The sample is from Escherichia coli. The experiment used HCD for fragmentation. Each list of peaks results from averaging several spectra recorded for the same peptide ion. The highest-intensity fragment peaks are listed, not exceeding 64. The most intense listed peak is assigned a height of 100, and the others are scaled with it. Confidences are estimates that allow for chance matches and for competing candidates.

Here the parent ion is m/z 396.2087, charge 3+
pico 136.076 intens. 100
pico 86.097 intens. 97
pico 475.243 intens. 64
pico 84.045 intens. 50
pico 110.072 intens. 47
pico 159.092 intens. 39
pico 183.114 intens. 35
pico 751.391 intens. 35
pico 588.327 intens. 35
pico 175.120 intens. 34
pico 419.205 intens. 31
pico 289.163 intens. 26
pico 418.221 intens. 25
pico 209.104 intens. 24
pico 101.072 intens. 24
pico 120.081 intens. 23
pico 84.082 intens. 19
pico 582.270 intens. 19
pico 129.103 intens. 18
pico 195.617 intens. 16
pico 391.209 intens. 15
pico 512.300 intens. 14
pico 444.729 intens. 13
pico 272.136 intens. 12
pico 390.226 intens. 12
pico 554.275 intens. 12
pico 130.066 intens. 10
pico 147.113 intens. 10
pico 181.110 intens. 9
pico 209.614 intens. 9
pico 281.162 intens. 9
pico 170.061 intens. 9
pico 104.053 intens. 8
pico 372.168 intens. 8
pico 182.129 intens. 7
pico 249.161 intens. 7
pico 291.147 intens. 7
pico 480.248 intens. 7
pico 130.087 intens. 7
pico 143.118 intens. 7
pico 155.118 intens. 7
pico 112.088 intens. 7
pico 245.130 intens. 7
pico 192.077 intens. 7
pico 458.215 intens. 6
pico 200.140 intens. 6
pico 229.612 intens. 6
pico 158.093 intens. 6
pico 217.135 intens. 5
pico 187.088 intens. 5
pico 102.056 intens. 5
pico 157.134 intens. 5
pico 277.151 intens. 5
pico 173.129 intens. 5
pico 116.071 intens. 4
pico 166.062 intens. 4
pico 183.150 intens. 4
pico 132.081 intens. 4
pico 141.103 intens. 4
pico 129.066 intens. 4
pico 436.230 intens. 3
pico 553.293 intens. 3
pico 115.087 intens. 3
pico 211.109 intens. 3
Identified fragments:
84.05: immonium Q-NH3
86.10: immonium L/I
101.07: a1
110.07: immonium H
112.09: immonium R-NH3
136.08: immonium Y
158.09: y1-NH3
159.09: immonium W
175.12: y1
181.11: AH-CO internal
200.14: a2
209.10: AH internal
209.61: b4-H2O^2
211.11: b2-NH3
229.61: y3-NH3^2
249.16: YL-CO internal
272.14: y2-NH3
277.15: YL internal
281.16: b3-H2O
289.16: y2
291.15: b5-H2O^2
372.17: AHY internal
418.22: b4-H2O
419.21: b4-NH3
436.23: b4
444.73: y6^2
458.22: y3-NH3
475.24: y3
480.25: y7^2
582.27: b5-NH3
588.33: y4
751.39: y5
Possible peptides:
1. QVAHYLWNR - 99%
PTMs: none
Calculated mass: 1185.6043 Da
Explained intensity: 72%
Protein match: tRNA sulfurtransferase (thiI, P77718)
Residues: 222-230
Order not fixed by the main ion series: Q1-V2